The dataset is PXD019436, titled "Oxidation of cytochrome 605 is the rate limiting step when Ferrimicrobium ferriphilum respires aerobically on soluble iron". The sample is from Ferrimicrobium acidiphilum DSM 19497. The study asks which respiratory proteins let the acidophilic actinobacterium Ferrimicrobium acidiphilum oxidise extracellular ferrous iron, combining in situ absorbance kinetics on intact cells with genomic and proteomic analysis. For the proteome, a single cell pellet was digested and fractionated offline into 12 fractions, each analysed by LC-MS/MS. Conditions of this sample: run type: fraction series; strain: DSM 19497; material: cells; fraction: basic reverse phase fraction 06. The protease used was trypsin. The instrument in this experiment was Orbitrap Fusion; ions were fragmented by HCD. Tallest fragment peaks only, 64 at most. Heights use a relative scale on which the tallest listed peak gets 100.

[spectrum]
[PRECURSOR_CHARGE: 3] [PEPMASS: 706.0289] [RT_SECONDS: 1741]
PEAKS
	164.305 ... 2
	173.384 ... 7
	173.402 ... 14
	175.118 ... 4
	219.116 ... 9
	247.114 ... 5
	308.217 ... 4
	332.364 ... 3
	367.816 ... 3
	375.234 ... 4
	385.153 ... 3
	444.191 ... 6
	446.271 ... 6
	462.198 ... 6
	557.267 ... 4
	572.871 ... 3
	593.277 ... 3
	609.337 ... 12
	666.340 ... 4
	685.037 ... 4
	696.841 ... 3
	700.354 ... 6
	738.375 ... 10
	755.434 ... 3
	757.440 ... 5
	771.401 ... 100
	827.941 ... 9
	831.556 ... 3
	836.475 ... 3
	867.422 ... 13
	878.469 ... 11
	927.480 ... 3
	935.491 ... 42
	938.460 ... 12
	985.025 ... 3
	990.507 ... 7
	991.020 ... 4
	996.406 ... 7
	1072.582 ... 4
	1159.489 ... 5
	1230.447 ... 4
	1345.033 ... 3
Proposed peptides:
1) M(ox)VNTIPIGETDDGREVVVR (0.90)
Error: +0.9 ppm
Intensity explained: 57%
Cleavages seen: 7 of 18
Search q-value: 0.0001
Protein match: DNA topoisomerase 1 (topA, A0A0D8FUM1)
Precursor neutral mass: 2115.065 Da
Order not shown by the fragments: P6-I7, G8-V18
Fragment annotation:
175.12	y1
666.34	y12++
771.40	y14++
827.94	y15++
878.47	y16++
935.49	y17++
985.03	y18++
247.11	b2
462.20	b4
444.19	b4-H2O
557.27	b5-H2O
219.12	a2
700.35	precursor-NH3+++